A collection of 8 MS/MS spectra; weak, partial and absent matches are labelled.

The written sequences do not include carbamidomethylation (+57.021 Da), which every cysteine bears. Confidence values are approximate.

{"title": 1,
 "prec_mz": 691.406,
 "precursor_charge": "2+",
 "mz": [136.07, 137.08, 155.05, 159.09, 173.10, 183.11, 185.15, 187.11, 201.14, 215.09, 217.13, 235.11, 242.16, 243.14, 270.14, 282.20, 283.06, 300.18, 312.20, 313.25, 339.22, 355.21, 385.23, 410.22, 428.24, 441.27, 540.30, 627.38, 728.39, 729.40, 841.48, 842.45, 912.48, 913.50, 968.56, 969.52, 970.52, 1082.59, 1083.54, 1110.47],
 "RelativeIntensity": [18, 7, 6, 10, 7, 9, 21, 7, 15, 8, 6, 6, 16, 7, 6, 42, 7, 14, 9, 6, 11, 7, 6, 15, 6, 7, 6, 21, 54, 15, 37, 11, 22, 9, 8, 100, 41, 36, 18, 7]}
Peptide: LSVLGAITSVQQR[Label:13C(6)15N(4)]
Estimated probability: 99%
Order not shown by the fragments: L1-S2
Annotation:
  185.15 y1
  441.27 y3
  540.30 y4
  627.38 y5
  728.39 y6
  841.48 y7
  912.48 y8
  969.52 y9
  1082.59 y10
  201.14 b2
  300.18 b3
  183.11 b2-H2O
  282.20 b3-H2O
  173.10 a2
  385.23 a4
  729.40 y6 M+1
  913.50 y8 M+1
  970.52 y9 M+1
  1083.54 y10 M+1

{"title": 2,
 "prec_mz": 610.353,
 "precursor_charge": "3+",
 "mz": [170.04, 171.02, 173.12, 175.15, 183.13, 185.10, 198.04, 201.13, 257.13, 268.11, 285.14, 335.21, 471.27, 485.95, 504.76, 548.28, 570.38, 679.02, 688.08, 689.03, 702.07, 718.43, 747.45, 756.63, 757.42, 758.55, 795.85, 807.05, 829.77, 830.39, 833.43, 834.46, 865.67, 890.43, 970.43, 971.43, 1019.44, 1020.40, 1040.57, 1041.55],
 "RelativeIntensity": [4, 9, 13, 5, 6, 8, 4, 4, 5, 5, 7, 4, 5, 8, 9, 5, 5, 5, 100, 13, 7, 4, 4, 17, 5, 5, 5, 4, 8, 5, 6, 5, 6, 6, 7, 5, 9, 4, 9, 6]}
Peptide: VAFHPAR[Label:13C(6)15N(4)]PFLLVASQR[Label:13C(6)15N(4)]
Estimated probability: 99%
Order not shown by the fragments: P5-R7, P8-L11, A13-Q15
Annotation:
  185.10 y1
  471.27 y4
  570.38 y5
  1040.57 y9
  688.08 y12++
  756.63 y13++
  504.76 y13+++
  829.77 y14++
  865.67 y15++
  171.02 b2
  679.02 y12-H2O++
  747.45 y13-H2O++
  1041.55 y9 M+1

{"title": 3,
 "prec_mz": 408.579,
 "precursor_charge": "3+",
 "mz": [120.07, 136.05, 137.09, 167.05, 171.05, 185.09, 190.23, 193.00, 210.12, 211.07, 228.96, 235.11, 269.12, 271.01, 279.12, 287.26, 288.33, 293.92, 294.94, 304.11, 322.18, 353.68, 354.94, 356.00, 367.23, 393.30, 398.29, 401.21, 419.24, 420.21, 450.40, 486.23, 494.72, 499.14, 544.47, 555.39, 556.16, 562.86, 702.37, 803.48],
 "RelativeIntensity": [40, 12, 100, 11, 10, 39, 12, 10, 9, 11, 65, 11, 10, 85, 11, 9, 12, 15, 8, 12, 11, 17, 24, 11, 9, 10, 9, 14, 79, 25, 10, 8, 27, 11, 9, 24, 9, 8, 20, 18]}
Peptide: K[Label:13C(6)15N(2)]VANTFK[Label:13C(6)15N(2)]PHR[Label:13C(6)15N(4)]
Estimated probability: 99%
Order not shown by the fragments: A3-N4
Annotation:
  185.09 y1
  322.18 y2
  419.24 y3
  210.12 y3++
  555.39 y4
  702.37 y5
  235.11 y5+++
  803.48 y6
  494.72 y8++
  544.47 y9++
  211.07 b4++
  401.21 y3-H2O
  450.40 y7-H2O++
  393.30 a4 or y6-H2O++
  120.07 imm(F)
  420.21 y3 M+1

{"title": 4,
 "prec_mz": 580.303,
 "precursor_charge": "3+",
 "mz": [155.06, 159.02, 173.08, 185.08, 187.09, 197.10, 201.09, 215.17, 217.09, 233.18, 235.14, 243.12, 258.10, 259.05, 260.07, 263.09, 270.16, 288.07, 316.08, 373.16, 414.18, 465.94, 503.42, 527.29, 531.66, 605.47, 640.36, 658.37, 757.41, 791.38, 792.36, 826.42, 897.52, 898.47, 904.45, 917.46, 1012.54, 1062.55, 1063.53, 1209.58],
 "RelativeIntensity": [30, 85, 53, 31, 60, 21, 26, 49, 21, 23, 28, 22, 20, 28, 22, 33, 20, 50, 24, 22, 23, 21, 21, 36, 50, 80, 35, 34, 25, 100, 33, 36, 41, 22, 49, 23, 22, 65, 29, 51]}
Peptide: TGEEIFGTIGMR[Label:13C(6)15N(4)]PNAK[Label:13C(6)15N(2)]
Estimated probability: 99%
Order not shown by the fragments: T1-G2, E4-I5, G7-T8, G10-N14
Annotation:
  155.06 y1
  791.38 y7
  904.45 y8
  1062.55 y10
  531.66 y10++
  1209.58 y11
  605.47 y11++
  159.02 b2
  288.07 b3
  757.41 b14++
  270.16 b3-H2O
  465.94 b9-H2O++
  503.42 y9++ or b10++
  792.36 y7 M+1
  1063.53 y10 M+1

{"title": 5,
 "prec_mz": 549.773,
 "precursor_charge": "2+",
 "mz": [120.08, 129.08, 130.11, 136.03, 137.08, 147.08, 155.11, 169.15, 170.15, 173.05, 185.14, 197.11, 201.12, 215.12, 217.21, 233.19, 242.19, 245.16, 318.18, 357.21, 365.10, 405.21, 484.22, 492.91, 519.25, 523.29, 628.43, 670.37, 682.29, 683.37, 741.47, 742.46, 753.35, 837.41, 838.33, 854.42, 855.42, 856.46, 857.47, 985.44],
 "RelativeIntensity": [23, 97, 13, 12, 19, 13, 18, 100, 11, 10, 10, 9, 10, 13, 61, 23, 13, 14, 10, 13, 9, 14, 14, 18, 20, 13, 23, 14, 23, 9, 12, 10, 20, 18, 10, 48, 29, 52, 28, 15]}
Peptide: LMTAYNSYK[Label:13C(6)15N(2)]
Estimated probability: 99%
Order not shown by the fragments: S7-Y8
Annotation:
  155.11 y1
  405.21 y3
  519.25 y4
  682.29 y5
  753.35 y6
  854.42 y7
  985.44 y8
  245.16 b2
  137.08 y1-H2O
  837.41 y7-NH3
  217.21 a2
  318.18 y2 or a3
  136.03 imm(Y)
  683.37 y5 M+1
  838.33 y7-NH3 M+1
  855.42 y7 M+1

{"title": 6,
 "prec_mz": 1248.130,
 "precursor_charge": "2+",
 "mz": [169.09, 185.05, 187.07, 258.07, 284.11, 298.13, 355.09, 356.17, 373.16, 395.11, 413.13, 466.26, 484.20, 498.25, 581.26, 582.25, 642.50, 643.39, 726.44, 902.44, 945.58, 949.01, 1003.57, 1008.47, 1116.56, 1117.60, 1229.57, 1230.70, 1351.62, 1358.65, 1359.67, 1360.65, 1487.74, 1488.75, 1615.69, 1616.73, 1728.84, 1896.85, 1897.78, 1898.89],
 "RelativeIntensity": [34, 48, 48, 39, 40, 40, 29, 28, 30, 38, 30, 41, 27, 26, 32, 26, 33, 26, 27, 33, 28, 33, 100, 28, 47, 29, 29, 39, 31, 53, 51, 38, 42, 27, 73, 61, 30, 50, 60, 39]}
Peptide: EPGEADPAIQEELITQYLAELR[Label:13C(6)15N(4)]
Estimated probability: 99%
Order not shown by the fragments: E1-G3, P7-A8, Q16-L18, A19-E20
Annotation:
  185.05 y1
  298.13 y2
  498.25 y4
  902.44 y7
  1003.57 y8
  1116.56 y9
  1229.57 y10
  1358.65 y11
  1487.74 y12
  1615.69 y13
  1728.84 y14
  1896.85 y16
  949.01 y16++
  284.11 b3
  413.13 b4
  484.20 b5
  1008.47 b10
  395.11 b4-H2O
  1117.60 y9 M+1
  1359.67 y11 M+1
  1488.75 y12 M+1
  1616.73 y13 M+1
  1897.78 y16 M+1

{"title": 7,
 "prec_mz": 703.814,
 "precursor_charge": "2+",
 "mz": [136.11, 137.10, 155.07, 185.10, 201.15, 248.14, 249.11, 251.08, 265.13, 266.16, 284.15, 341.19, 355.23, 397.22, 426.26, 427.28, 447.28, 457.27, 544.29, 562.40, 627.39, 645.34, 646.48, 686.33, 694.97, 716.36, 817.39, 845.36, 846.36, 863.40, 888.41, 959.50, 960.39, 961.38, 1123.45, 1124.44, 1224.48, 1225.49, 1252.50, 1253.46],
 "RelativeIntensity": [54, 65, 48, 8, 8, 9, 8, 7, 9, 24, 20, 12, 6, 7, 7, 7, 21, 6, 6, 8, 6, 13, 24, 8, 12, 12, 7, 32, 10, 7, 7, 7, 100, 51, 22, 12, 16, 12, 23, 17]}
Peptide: DR[Label:13C(6)15N(4)]DFTAEDYEK[Label:13C(6)15N(2)]
Estimated probability: 99%
Order not shown by the fragments: R2-D3
Annotation:
  155.07 y1
  284.15 y2
  447.28 y3
  863.40 y7
  646.48 y10++
  397.22 b3
  645.34 b5
  716.36 b6
  845.36 b7
  960.39 b8
  1123.45 b9
  1252.50 b10
  137.10 y1-H2O
  266.16 y2-H2O
  265.13 b2-NH3
  627.39 b5-H2O
  817.39 a7
  1224.48 a10
  694.97 prec-H2O++
  136.11 imm(Y)
  961.38 b8 M+1
  1124.44 b9 M+1
  1253.46 b10 M+1

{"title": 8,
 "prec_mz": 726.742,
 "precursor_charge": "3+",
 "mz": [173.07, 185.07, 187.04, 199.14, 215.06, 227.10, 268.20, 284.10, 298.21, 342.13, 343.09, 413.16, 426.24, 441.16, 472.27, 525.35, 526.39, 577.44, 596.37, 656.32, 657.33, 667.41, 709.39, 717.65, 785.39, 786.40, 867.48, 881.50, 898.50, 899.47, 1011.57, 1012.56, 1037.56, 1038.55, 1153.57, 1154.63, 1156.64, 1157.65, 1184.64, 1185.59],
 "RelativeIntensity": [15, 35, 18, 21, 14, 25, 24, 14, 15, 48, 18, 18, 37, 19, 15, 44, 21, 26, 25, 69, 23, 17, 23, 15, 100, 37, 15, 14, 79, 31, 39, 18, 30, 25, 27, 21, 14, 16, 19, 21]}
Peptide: no confident match

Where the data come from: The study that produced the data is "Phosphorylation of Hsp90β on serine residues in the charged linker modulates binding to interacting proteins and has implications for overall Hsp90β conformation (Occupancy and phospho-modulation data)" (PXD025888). Organism: Homo sapiens. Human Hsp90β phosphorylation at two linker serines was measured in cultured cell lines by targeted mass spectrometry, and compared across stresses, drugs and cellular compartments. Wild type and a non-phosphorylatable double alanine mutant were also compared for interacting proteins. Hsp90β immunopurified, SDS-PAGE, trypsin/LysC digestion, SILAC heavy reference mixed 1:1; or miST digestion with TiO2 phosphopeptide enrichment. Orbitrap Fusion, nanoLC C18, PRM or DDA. The mass spectrometer was Orbitrap Fusion. Expect fragment mass errors of up to 0.5 m/z.